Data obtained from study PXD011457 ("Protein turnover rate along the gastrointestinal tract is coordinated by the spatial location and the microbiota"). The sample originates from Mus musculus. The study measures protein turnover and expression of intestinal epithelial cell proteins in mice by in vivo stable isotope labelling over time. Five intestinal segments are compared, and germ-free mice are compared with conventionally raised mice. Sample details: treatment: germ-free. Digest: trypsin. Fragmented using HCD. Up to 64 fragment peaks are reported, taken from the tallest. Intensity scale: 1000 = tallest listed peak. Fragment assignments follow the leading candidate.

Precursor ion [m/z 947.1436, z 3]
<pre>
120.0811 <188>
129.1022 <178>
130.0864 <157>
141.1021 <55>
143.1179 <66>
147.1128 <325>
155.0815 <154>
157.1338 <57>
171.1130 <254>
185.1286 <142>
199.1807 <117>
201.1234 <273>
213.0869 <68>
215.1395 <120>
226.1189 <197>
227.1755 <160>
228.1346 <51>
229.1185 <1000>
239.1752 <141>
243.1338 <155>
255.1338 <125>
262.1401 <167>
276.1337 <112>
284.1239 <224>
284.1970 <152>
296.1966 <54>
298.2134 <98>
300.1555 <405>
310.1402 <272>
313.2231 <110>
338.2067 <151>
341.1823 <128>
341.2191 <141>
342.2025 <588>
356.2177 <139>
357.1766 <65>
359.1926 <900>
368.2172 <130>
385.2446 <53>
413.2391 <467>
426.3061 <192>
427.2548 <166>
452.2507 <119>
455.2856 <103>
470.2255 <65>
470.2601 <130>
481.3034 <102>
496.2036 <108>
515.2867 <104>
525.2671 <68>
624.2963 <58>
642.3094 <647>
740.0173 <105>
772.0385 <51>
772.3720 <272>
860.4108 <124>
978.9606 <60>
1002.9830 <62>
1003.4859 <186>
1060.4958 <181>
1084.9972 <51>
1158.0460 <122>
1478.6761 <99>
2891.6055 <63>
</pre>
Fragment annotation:
| m/z | ion |
|---|---|
| 120.0811 | F immonium |
| 129.1022 | y1-H2O |
| 130.0864 | y1-NH3 |
| 147.1128 | y1 |
| 155.0815 | PG internal |
| 157.1338 | LA-CO internal |
| 185.1286 | LA internal |
| 199.1807 | IL-CO internal |
| 201.1234 | a2 |
| 213.0869 | PN(+0.98) internal |
| 215.1395 | IT internal |
| 227.1755 | IL internal |
| 229.1185 | b2 |
| 243.1338 | EI internal |
| 262.1401 | y2 |
| 284.1239 | PGE internal |
| 298.2134 | ILA internal |
| 310.1402 | PPN(+0.98) internal |
| 338.2067 | EIL-H2O internal |
| 341.1823 | y3-H2O |
| 342.2025 | b3 |
| 356.2177 | EIL internal |
| 359.1926 | y3 |
| 427.2548 | EILA internal |
| 455.2856 | b4 |
| 470.2255 | y4-H2O |
| 496.2036 | PGEPD internal |
| 624.2963 | y6-H2O |
| 642.3094 | y6 |
| 860.4108 | y8 |
| 1002.9830 | y19++ |
| 1060.4958 | y20++ |
Candidates:
- VEILAPPN(+0.98)GSVPGDRITFDAFPGEPDK | 40%